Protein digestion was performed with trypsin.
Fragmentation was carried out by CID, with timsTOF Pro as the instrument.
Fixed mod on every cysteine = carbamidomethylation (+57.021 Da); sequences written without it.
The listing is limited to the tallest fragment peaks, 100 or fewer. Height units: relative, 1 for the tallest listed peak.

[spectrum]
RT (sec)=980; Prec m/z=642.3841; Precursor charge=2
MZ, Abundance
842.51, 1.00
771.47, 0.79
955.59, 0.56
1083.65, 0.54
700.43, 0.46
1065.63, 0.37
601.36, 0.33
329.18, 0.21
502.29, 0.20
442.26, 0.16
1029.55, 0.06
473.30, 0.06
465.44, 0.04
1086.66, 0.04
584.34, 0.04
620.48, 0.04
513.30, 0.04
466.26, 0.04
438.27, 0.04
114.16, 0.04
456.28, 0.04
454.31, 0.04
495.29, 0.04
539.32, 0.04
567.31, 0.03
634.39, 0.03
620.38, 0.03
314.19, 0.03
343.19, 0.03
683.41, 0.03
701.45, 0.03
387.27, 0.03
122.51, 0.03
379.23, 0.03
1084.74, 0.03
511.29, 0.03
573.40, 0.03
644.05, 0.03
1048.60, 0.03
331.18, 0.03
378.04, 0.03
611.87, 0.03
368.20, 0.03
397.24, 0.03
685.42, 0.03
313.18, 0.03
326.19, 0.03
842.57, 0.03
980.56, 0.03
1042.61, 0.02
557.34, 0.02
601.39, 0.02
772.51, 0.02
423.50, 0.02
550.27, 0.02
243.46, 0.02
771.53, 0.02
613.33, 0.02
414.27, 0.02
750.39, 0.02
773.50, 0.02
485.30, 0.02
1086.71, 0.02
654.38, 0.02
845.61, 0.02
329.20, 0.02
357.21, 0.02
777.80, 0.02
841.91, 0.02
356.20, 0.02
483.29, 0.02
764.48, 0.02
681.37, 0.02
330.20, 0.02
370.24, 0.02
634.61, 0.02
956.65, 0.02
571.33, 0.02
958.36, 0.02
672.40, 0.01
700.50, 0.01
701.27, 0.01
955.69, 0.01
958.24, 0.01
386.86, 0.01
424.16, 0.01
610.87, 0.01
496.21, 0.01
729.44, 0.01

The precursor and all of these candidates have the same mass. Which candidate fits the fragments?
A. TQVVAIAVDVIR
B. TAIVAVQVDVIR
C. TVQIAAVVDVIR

C (TVQIAAVVDVIR). Number of matched b and y ions: 7 for A, 5 for B and 13 for C.

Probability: 99%
Ion assignments:
- 313.18: QIA internal
- 329.18: b3
- 370.24: y3-NH3
- 387.27: y3
- 414.27: a4
- 442.26: b4
- 485.30: a5
- 495.29: b5-H2O
- 502.29: y4
- 513.30: b5
- 567.31: b6-NH3
- 584.34: b6
- 601.36: y5
- 683.41: b7
- 700.43: y6
- 771.47: y7
- 842.51: y8
- 955.59: y9
- 1065.63: y10-H2O
- 1083.65: y10